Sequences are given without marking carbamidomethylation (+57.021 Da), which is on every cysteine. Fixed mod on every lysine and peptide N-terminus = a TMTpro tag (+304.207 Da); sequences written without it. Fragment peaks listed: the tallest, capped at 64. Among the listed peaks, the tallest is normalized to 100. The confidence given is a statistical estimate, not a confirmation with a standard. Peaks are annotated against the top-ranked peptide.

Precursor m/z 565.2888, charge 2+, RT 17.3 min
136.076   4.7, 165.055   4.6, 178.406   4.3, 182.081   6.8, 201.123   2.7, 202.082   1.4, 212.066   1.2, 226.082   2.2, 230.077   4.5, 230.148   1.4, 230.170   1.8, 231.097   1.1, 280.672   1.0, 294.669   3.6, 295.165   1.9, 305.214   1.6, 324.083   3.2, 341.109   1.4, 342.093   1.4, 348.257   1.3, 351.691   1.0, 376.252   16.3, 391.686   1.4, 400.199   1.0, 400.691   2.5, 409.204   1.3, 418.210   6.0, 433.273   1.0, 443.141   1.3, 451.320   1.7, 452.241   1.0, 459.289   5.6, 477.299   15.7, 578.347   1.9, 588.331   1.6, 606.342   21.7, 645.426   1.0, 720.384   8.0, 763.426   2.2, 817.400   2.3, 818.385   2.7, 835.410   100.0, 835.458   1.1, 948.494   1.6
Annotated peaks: [(182.08, "y1 +Y"), (295.17, "y2 +I"), (376.25, "b1 +A"), (477.30, "b2 +T"), (606.34, "b3 +E"), (720.38, "b4 +N"), (835.41, "b5 +D"), (948.49, "b6 +I"), (459.29, "b2-H2O"), (588.33, "b3-H2O"), (817.40, "b5-H2O"), (818.39, "b5-NH3"), (348.26, "a1"), (578.35, "a3"), (202.08, "internal-ND-CO"), (230.08, "internal-ND"), (231.10, "internal-TE"), (136.08, "imm. Y"), (305.21, "intact tag")]
Match: ATENDIY 0.99
Modified residues: only the fixed ones
Formula: C43[13C]7H77N9[15N]2O18
Calculated monoisotopic mass: 1128.5624 Da
Mass error: +0.6 ppm
Matched intensity: 80%
Backbone bonds with an ion: 6 of 6
Measured neutral mass: 1128.563 Da

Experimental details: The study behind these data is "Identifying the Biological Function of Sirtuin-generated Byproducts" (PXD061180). This sample is of Homo sapiens origin. Proteolysis was carried out with trypsin. These are HCD spectra acquired on Orbitrap Fusion Lumos.